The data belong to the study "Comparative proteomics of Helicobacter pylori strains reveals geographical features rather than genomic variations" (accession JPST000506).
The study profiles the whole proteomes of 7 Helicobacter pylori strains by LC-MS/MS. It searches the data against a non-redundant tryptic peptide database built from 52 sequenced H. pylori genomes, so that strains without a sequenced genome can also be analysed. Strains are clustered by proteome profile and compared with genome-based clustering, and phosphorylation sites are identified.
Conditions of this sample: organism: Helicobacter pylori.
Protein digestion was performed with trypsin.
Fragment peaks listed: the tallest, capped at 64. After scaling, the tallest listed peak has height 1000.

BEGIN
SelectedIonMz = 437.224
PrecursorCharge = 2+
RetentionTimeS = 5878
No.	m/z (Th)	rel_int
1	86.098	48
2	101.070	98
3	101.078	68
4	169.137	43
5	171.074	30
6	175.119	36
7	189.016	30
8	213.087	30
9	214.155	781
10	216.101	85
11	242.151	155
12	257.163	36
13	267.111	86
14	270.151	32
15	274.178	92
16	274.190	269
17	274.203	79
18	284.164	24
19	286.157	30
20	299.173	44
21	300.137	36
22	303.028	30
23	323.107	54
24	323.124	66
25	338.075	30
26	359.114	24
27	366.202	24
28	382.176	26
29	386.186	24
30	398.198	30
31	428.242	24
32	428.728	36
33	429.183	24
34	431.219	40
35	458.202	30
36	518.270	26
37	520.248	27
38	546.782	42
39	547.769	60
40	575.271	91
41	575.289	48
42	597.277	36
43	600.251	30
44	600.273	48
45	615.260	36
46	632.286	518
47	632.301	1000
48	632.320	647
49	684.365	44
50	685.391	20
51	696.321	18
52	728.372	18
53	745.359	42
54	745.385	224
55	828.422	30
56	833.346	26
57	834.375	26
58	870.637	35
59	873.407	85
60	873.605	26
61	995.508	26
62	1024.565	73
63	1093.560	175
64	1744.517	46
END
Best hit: (cam)-ALGGEDVR
Confidence in the match: probable, 85%
PTMs: carbamidomethylation on the N-terminus
Calculated monoisotopic mass: 872.4352 Da
Intensity explained: 46%
Bond coverage: 5 of 7
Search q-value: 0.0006
Order taken from the database: G4-D6
Fragment annotation: 86.098 (imm L/I) | 101.070 (a1) | 175.119 (y1) | 214.155 (a2) | 242.151 (b2) | 257.163 (y2-NH3) | 274.190 (y2) | 299.173 (b3) | 575.271 (y5) | 600.273 (b6) | 632.301 (y6) | 745.385 (y7)